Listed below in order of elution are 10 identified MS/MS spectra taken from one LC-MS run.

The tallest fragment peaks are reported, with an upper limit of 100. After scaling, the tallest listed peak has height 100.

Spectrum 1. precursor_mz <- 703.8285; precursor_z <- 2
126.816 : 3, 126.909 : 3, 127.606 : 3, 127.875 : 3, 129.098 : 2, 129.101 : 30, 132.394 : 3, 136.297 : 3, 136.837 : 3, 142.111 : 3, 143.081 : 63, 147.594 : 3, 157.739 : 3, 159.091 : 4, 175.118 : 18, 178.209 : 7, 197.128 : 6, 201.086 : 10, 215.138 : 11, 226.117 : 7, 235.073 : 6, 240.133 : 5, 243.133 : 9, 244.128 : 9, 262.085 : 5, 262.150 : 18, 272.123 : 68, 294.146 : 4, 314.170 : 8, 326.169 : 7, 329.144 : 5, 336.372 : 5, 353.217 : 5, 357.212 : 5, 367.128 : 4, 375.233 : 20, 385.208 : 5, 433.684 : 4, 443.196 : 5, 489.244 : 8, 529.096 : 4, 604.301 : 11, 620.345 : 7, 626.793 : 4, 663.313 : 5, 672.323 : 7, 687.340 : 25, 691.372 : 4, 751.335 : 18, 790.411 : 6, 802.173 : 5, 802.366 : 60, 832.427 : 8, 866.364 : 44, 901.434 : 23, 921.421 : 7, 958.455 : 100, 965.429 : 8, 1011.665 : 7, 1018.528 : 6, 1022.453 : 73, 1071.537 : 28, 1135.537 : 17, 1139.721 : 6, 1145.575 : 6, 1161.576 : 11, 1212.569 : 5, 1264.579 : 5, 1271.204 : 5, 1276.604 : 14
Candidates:
#1 AAELGVDM[+15.9949]NDISR [0.99]
Calculated mass: 1405.6507 Da
Error: -5.9 ppm
Intensity explained: 72%
Residues the ladder does not order: N9-D10
Peak annotations: 958.46 [y9-64], 1022.45 [y9], 272.12 [b3], 143.08 [b2], 802.37 [y7-64], 866.36 [y7], 1071.54 [y10-64], 687.34 [y6-64], 901.43 [y8-64], 375.23 [y3], 175.12 [y1], 751.34 [y6], 262.15 [y2], 1135.54 [y10], 215.14 [int. EL-28], 604.30 [y5], 201.09 [int. AE], 244.13 [a3], 243.13 [int. EL], 965.43 [y8], 314.17 [int. AEL], 262.09 [int. M[+15.9949]N], 357.21 [a4], 1264.58 [y11], 385.21 [b4], 433.68 [y7(2+)]

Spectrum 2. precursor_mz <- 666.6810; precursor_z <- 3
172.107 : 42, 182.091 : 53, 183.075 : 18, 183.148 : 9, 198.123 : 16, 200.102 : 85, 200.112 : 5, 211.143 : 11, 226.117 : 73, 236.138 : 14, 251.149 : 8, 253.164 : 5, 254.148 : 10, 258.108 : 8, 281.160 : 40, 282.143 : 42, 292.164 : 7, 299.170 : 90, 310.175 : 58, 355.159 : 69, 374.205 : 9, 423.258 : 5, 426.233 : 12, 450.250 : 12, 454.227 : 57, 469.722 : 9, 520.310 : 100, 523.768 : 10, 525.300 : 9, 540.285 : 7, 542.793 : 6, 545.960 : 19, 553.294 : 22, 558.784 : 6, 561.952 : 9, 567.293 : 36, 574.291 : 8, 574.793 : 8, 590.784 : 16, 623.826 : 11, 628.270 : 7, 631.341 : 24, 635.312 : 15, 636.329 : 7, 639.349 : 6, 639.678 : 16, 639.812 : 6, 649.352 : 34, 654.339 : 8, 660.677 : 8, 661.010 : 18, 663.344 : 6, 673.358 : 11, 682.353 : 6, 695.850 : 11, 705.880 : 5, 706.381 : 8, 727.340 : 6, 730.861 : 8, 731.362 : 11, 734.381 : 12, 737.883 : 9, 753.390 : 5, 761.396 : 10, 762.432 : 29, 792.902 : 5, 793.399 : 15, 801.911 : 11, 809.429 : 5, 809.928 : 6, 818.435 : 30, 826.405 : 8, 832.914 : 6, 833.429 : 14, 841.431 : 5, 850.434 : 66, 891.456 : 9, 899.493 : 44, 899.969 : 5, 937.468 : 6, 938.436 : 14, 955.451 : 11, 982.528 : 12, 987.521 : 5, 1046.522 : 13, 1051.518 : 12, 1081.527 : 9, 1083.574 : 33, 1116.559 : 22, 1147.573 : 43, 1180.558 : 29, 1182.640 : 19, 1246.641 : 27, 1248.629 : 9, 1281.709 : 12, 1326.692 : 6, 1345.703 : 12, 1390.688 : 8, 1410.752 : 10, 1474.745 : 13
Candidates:
#1 QAVPQEVVTM[+15.9949]HIEPLYK [0.99]
Calculated mass: 1997.0292 Da
Error: -4.0 ppm
Intensity explained: 80%
Residues the ladder does not order: Q1-A2, Y16-K17
Peak annotations: 520.31 [y4], 299.17 [b3], 200.10 [b2], 226.12 [int. PQ], 355.16 [int. PQE], 850.43 [y14(2+)], 310.18 [y2], 454.23 [int. VPQE], 182.09 [b2-18], 899.49 [y7], 1147.57 [y9], 282.14 [b3-17], 172.11 [a2], 281.16 [b3-18], 567.29 [y14(3+)], 649.35 [y5], 1083.57 [y9-64], 818.44 [y14-64(2+)], 762.43 [y6], 1246.64 [y10], 631.34 [y5-18], 553.29 [int. PQEVV], 1182.64 [y10-64], 183.08 [b2-17], 661.01 [p-17(3+)], 198.12 [int. PQ-28], 635.31 [b6-18], 793.40 [y13-17(2+)], 1046.52 [y8], 1474.75 [y12], 982.53 [y8-64], 734.38 [b7-18], 450.25 [y7(2+)], 1281.71 [y11-64], 1345.70 [y11], 801.91 [y13(2+)], 623.83 [y10(2+)], 211.14 [int. PL], 731.36 [b13-18(2+) M+1], 673.36 [y11(2+)], 523.77 [y8(2+)], 1410.75 [y12-64], 374.21 [int. PLY], 737.88 [y12(2+)], 891.46 [y15-17(2+)], 1081.53 [b10-18], 183.15 [int. PL-28], 730.86 [b13-18(2+)], 574.79 [y9(2+) M+1], 574.29 [y9(2+)], 258.11 [int. QE], 654.34 [int. PQEVVT], 251.15 [int. HI], 660.68 [p-18(3+)], 292.16 [y2-18], 423.26 [y3], 841.43 [y14-18(2+)], 899.97 [y15(2+)], 792.90 [y13-18(2+)], 705.88 [y12-64(2+)]

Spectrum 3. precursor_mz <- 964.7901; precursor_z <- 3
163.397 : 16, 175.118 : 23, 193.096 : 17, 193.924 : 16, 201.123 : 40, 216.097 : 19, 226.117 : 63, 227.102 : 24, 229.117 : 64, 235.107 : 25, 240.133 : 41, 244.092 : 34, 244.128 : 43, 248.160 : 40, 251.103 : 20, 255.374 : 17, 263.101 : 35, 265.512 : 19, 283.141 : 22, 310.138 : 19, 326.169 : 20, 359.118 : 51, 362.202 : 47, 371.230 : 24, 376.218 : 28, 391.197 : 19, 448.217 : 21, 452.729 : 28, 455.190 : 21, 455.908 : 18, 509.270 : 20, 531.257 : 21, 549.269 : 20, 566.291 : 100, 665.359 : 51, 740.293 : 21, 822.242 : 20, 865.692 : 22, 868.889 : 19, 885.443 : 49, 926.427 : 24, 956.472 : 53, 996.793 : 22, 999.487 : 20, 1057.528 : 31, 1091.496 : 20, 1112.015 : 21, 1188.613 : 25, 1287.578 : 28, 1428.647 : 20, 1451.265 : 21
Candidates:
#1 IDFDKGSYFVDKGDFTTAGYVGFNTK [0.90]
Calculated mass: 2891.3654 Da
Error: -5.8 ppm
Intensity explained: 42%
Residues the ladder does not order: I1-D2, F3-Y8, F9-D11, K12-T16, G19-Y20, T25-K26
Peak annotations: 566.29 [y5], 229.12 [b2], 956.47 [y9], 665.36 [y6], 885.44 [y8], 362.20 [y3], 248.16 [y2], 201.12 [a2], 1057.53 [y10], 1287.58 [b11], 926.43 [b8], 448.22 [int. FDKG], 455.19 [int. GSYF], 549.27 [y5-17], 509.27 [y4], 391.20 [int. FDK]

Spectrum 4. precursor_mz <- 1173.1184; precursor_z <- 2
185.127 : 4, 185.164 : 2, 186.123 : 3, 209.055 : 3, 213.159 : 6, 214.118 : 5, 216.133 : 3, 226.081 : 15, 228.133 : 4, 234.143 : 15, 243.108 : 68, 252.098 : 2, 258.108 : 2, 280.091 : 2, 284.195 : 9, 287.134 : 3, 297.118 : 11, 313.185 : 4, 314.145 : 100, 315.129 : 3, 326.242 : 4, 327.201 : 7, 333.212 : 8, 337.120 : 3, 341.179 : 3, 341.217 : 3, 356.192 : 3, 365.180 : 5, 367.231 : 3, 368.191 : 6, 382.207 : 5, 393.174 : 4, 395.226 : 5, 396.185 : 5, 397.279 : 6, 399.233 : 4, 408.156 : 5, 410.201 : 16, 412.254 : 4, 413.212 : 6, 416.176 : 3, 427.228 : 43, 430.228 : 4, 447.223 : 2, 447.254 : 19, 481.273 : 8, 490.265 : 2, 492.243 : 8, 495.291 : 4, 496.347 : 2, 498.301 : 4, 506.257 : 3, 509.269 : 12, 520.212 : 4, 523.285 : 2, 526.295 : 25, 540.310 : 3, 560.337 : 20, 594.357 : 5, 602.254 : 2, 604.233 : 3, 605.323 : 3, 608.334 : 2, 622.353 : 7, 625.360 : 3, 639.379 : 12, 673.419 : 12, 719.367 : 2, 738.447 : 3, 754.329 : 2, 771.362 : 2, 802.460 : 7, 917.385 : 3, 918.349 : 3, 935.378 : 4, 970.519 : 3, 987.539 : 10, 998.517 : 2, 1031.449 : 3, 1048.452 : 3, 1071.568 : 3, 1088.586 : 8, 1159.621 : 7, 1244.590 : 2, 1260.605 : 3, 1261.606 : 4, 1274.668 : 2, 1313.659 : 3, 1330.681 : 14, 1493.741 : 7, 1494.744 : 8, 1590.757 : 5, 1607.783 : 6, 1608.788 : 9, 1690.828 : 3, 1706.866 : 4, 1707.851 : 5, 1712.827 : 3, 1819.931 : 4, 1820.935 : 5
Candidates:
#1 NQALVLVNYGNATGQEILNVSK [0.99]
Calculated mass: 2344.2387 Da
Error: -7.0 ppm
Intensity explained: 79%
Residues the ladder does not order: N1-Q2, G10-N11, G14-Q15, S21-K22
Peak annotations: 314.15 [b3], 243.11 [b2], 427.23 [b4], 526.30 [b5], 560.34 [y5], 447.25 [y4], 410.20 [b4-17], 226.08 [b2-17], 234.14 [y2], 1330.68 [y13], 673.42 [y6], 639.38 [b6], 509.27 [b5-17], 297.12 [b3-17], 987.54 [y9], 1608.79 [y15 M+1], 284.20 [int. ALV], 1088.59 [y10], 333.21 [y3], 1494.74 [y14 M+1], 802.46 [y7], 1159.62 [y11], 1493.74 [y14], 622.35 [b6-17], 327.20 [int. LVN], 1607.78 [y15], 213.16 [int. LV], 397.28 [int. ALVL], 1820.94 [y17 M+1], 1590.76 [y15-17], 214.12 [int. VN], 399.23 [a4], 228.13 [int. LN], 313.19 [int. QAL], 412.25 [int. QALV], 430.23 [y4-17], 1819.93 [y17], 1706.87 [y16], 326.24 [int. LVL], 498.30 [a5], 185.13 [int. AL], 341.22 [int. ILN], 216.13 [y2-18], 970.52 [y9-17], 287.13 [int. NAT], 416.18 [int. TGQE], 186.12 [int. VN-28], 1313.66 [y13-17], 315.13 [int. GQE], 1071.57 [y10-17], 738.45 [b7], 258.11 [int. QE], 490.27 [int. LVNY], 185.16 [int. LV-28], 998.52 [b9-17]

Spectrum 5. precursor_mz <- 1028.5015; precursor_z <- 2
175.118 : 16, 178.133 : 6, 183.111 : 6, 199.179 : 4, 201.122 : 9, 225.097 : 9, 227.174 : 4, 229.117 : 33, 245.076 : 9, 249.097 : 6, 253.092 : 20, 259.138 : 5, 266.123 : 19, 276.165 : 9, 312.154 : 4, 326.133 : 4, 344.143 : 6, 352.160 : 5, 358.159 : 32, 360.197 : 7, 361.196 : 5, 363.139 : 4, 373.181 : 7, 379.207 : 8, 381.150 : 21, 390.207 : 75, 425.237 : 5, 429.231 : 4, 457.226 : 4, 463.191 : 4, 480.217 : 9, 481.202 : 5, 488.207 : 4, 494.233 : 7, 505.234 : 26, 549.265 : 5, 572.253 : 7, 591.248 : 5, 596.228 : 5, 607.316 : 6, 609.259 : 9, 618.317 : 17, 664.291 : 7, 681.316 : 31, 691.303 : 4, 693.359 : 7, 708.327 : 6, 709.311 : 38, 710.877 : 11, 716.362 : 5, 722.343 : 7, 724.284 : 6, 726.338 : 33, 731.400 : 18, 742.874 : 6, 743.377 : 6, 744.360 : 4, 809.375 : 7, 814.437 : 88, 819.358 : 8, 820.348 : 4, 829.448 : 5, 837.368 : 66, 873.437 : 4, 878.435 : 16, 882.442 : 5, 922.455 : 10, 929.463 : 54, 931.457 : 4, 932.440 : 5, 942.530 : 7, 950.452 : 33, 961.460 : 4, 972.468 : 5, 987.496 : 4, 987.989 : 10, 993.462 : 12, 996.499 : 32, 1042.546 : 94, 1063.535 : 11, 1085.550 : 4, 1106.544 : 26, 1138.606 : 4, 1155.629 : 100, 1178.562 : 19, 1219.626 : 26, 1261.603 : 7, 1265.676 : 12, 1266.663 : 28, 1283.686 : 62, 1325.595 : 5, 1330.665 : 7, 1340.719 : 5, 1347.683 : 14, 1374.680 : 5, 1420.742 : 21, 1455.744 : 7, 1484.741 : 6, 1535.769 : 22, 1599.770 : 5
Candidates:
#1 LDEVDHQILDM[+15.9949]LIDNTR [0.99]
Calculated mass: 2054.9943 Da
Error: -2.8 ppm
Intensity explained: 79%
Residues the ladder does not order: L1-D2
Peak annotations: 1155.63 [y10-64], 1042.55 [y9-64], 814.44 [y7-64], 390.21 [y3], 837.37 [b7], 1283.69 [y11-64], 929.46 [y8-64], 709.31 [b6], 950.45 [b8], 229.12 [b2], 358.16 [b3], 996.50 [p-64(2+)], 681.32 [a6], 505.23 [y4], 1106.54 [y9], 1219.63 [y10], 1535.77 [y13-64], 1420.74 [y12-64], 381.15 [int. DHQ], 1178.56 [b10], 731.40 [y6], 618.32 [y5], 878.44 [y7], 175.12 [y1], 1347.68 [y11], 993.46 [y8], 710.88 [y12-64(2+)], 1063.54 [b9], 922.46 [a8], 201.12 [a2], 480.22 [int. VDHQ], 276.17 [y2], 819.36 [b7-18], 379.21 [int. HQI], 809.38 [a7], 494.23 [int. DHQI], 572.25 [b5], 1261.60 [b11-64], 373.18 [y3-17], 1330.67 [y11-17], 344.14 [int. DEV], 743.38 [y12(2+) M+1], 1484.74 [y12], 742.87 [y12(2+)], 1599.77 [y13], 481.20 [int. EVDH], 1325.60 [b11], 1374.68 [b12-64], 932.44 [b8-18], 352.16 [int. VDH], 259.14 [y2-17], 691.30 [b6-18], 326.13 [int. DEV-18], 488.21 [y4-17], 429.23 [a4], 820.35 [b7-17], 457.23 [b4]
Likely also present: ILTATVDNANVLLQIDNAR [z=2] - 227.17 [b2], 360.20 [y3], 716.36 [y6], 829.45 [y7], 942.53 [y8], 1340.72 [y12], 1455.74 [y13]

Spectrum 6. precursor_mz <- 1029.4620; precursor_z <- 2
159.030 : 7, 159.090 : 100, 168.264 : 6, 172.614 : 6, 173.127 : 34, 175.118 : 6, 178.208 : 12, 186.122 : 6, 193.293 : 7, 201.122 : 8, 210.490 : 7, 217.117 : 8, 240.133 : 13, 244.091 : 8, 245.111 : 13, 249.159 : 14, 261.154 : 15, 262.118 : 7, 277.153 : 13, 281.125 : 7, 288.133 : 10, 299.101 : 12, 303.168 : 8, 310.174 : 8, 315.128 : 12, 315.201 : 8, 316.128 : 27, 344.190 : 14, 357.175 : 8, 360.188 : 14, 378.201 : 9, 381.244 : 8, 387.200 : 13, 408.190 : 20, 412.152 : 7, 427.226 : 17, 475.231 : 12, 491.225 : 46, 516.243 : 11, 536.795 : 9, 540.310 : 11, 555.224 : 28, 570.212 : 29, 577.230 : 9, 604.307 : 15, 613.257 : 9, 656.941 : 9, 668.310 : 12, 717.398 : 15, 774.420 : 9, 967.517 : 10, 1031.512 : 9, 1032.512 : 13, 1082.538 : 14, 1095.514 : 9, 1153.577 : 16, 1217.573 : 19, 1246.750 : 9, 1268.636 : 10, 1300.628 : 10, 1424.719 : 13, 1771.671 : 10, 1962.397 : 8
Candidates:
#1 SIWENFADGQELIM[+15.9949]M[+15.9949]GGK [0.90]
Calculated mass: 2056.9234 Da
Error: -6.8 ppm
Intensity explained: 46%
Residues the ladder does not order: S1-I2, N5-D8, G9-L12, G16-K18
Peak annotations: 159.09 [imm. W], 491.23 [y5-64], 173.13 [a2], 555.22 [y5], 408.19 [y4], 1217.57 [y12-64], 604.31 [y6-64], 261.15 [y3], 717.40 [y7-64], 344.19 [y4-64], 387.20 [b3], 315.13 [int. GQE], 668.31 [y6], 516.24 [b4], 1031.51 [y10-64], 1095.51 [y10], 613.26 [b5-17], 201.12 [b2], 244.09 [int. ADG], 186.12 [y2-18]

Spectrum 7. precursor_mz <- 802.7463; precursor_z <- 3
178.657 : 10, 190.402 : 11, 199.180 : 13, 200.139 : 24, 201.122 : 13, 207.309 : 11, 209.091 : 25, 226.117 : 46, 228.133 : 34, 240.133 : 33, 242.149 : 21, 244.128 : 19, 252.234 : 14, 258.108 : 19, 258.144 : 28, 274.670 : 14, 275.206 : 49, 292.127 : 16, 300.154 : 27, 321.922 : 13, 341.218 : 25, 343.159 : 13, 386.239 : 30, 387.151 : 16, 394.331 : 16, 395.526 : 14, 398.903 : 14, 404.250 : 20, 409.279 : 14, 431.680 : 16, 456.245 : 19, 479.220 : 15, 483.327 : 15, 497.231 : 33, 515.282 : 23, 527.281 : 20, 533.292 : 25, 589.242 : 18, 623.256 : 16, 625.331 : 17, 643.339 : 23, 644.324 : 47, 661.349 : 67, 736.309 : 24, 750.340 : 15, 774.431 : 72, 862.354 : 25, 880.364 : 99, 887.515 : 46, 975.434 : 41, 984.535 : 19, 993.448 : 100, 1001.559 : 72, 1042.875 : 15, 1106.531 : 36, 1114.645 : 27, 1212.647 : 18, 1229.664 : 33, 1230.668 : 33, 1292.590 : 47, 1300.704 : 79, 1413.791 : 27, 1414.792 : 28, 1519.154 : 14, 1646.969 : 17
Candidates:
#1 DKEDTFSGLLADLNLIQEEKK [0.99]
Calculated mass: 2405.2326 Da
Error: -6.4 ppm
Intensity explained: 81%
Residues the ladder does not order: D1-K2, E3-T5, S7-G8
Peak annotations: 993.45 [b9], 880.36 [b8], 1300.70 [y11], 774.43 [y6], 1001.56 [y8], 661.35 [y5], 275.21 [y2], 1292.59 [b12], 644.32 [y5-17], 226.12 [b2-18], 887.52 [y7], 975.43 [b9-18], 1106.53 [b10], 228.13 [int. LN], 1230.67 [y10 M+1], 1229.66 [y10], 497.23 [b9(2+)], 386.24 [y3-18], 1414.79 [y12 M+1], 258.14 [y4-18(2+)], 1413.79 [y12], 300.15 [int. LAD], 1114.65 [y9], 341.22 [int. LNL], 533.29 [y4], 862.35 [b8-18], 200.14 [int. LN-28], 736.31 [b6], 643.34 [y5-18], 515.28 [y4-18], 242.15 [int. IQ], 404.25 [y3], 456.25 [int. DLNL], 984.54 [y8-17], 244.13 [b2], 258.11 [int. QE], 1212.65 [y10-17], 589.24 [b5], 387.15 [int. QEE], 292.13 [int. FSG], 431.68 [b8-18(2+)], 343.16 [int. DLN]

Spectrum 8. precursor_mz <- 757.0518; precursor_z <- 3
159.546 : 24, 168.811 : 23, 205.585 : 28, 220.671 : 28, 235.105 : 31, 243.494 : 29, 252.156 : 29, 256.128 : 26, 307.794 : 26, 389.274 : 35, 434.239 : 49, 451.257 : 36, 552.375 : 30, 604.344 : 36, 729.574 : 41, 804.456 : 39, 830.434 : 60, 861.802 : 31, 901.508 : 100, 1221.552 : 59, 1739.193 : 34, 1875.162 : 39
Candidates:
#1 KPYVQVDFEDFPSLGIWTK [0.90]
Calculated mass: 2268.1467 Da
Error: -5.8 ppm
Intensity explained: 38%
Residues the ladder does not order: K1-D7, F8-F11, S13-L14, G15-I16, W17-K19
Peak annotations: 901.51 [y8], 830.43 [b7], 434.24 [y3], 804.46 [y7], 451.26 [y8(2+)], 604.34 [y5]

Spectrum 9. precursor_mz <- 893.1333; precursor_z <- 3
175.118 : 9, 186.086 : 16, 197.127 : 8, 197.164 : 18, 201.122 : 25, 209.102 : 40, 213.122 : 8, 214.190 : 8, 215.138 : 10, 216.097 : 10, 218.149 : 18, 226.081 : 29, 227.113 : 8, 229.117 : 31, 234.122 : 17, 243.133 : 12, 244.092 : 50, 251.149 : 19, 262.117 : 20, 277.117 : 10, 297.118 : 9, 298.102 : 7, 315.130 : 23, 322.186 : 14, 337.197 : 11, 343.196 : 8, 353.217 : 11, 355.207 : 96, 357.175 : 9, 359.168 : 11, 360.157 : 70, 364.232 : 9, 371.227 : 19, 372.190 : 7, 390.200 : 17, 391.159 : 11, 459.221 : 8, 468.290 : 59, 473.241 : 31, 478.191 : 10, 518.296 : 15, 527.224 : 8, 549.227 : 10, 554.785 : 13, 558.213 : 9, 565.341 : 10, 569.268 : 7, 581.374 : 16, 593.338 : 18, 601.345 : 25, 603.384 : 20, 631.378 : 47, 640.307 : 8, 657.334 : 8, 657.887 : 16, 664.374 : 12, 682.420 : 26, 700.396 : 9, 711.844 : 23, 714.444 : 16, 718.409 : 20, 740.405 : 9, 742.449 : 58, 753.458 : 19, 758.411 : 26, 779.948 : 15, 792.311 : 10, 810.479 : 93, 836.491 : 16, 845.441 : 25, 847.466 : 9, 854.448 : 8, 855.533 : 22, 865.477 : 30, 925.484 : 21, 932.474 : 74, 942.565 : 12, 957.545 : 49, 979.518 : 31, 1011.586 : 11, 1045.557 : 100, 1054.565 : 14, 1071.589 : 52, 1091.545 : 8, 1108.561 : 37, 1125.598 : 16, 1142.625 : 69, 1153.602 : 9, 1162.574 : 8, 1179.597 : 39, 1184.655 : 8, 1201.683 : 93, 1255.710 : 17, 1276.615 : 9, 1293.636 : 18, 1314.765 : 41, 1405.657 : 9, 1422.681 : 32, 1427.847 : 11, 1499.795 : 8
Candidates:
#1 KIEFLSFNEANELANFGATILHAK [0.99]
Calculated mass: 2676.3912 Da
Error: -4.9 ppm
Intensity explained: 59%
Residues the ladder does not order: K1-E3, A23-K24
Peak annotations: 355.21 [y3], 810.48 [y8], 1142.63 [y11], 468.29 [y4], 1071.59 [y10], 244.09 [int. NE], 957.55 [y9], 631.38 [b5], 209.10 [int. HA], 1179.60 [b10], 1108.56 [b9], 1422.68 [b12], 979.52 [b8], 865.48 [b7], 226.08 [int. NE-18], 682.42 [y6], 201.12 [y2-17], 711.84 [b12(2+)], 315.13 [int. NEA], 718.41 [b6], 603.38 [a5], 262.12 [int. FN], 371.23 [b3], 251.15 [int. LH], 753.46 [y7], 1293.64 [b11], 218.15 [y2], 390.20 [int. IEF], 234.12 [int. FN-28], 1255.71 [y12], 581.37 [y5], 1125.60 [y11-17], 186.09 [int. AN], 518.30 [b4], 322.19 [int. LHA], 1054.57 [y10-17], 554.79 [b9(2+)], 243.13 [int. IE], 353.22 [b3-18], 391.16 [int. FNE], 337.20 [y3-18], 216.10 [int. NE-28], 277.12 [int. EF], 478.19 [int. SFNE], 215.14 [int. TI], 1276.62 [b11-17], 297.12 [int. NEA-18], 1405.66 [b12-17], 357.18 [int. NEL], 700.40 [b6-18], 847.47 [b7-18], 364.23 [int. ILH], 343.20 [int. GATI], 1162.57 [b10-17], 197.13 [int. TI-18], 214.19 [a2], 372.19 [int. IEF-18]

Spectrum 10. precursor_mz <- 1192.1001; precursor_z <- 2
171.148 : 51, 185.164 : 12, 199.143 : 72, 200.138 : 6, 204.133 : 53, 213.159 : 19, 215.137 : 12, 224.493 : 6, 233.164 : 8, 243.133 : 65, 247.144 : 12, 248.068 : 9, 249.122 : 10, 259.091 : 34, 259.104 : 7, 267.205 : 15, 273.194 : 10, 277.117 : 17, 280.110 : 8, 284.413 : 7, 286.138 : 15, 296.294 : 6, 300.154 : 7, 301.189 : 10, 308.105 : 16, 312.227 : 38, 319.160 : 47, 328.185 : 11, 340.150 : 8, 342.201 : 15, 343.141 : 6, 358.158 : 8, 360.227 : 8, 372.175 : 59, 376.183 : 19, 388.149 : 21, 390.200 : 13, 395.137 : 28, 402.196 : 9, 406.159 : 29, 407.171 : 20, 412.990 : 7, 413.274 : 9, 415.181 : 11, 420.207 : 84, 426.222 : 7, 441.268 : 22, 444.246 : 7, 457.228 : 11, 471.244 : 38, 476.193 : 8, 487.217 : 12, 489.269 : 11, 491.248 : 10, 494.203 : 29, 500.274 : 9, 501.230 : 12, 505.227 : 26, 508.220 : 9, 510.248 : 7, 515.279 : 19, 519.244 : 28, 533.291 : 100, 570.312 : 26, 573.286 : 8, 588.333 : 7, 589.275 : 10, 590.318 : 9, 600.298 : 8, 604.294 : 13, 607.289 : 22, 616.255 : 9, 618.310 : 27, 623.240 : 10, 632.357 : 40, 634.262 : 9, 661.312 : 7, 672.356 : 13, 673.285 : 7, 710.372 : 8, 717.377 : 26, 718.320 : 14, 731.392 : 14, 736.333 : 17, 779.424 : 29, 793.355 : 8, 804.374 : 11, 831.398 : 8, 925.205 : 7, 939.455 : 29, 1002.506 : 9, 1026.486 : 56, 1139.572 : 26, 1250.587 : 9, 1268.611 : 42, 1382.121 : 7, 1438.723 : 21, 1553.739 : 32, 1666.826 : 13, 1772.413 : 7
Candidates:
#1 VVIEEFLDGIELSC[+57.0215]FVLTDGK [0.99]
Calculated mass: 2382.2029 Da
Error: -7.2 ppm
Intensity explained: 75%
Residues the ladder does not order: G20-K21
Peak annotations: 533.29 [y5], 420.21 [y4], 199.14 [b2], 243.13 [int. IE], 372.18 [int. IEE], 1026.49 [y9], 204.13 [y2], 171.15 [a2], 319.16 [y3], 1268.61 [y11], 632.36 [y6], 471.24 [int. VIEE], 312.23 [b3], 259.09 [int. EE], 1553.74 [y14], 406.16 [int. EEF], 779.42 [y7], 494.20 [int. SC[+57.0215]FV], 939.46 [y8], 395.14 [int. SC[+57.0215]F], 519.24 [int. IEEF], 1139.57 [y10], 717.38 [b6], 570.31 [b5], 505.23 [int. EFLD], 441.27 [b4], 1438.72 [y13], 388.15 [int. EEF-18], 407.17 [int. C[+57.0215]FV], 376.18 [int. FLD], 213.16 [int. VI], 515.28 [y5-18], 277.12 [int. EF], 308.11 [int. C[+57.0215]F], 342.20 [int. VIE], 286.14 [int. LDG], 390.20 [int. EFL], 1666.83 [y15], 185.16 [int. VI-28], 247.14 [int. FV], 215.14 [int. LT], 415.18 [int. DGIE], 249.12 [int. EF-28], 248.07 [int. SC[+57.0215]], 413.27 [a4], 402.20 [y4-18], 1002.51 [b9], 508.22 [int. LSC[+57.0215]F], 360.23 [int. FVL], 280.11 [int. C[+57.0215]F-28], 300.15 [int. GIE], 259.10 [int. EF-18]

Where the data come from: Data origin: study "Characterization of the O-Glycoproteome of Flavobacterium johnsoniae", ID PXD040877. The sample is from Flavobacterium johnsoniae UW101. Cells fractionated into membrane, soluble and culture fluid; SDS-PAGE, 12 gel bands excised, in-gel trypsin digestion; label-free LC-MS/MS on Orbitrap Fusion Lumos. Sample conditions: strain: UW101; material: soluble fraction; extract: SDS-PAGE gel bands, trypsin digest. Peptides were produced with trypsin as the protease. Which instrument? Orbitrap Fusion Lumos.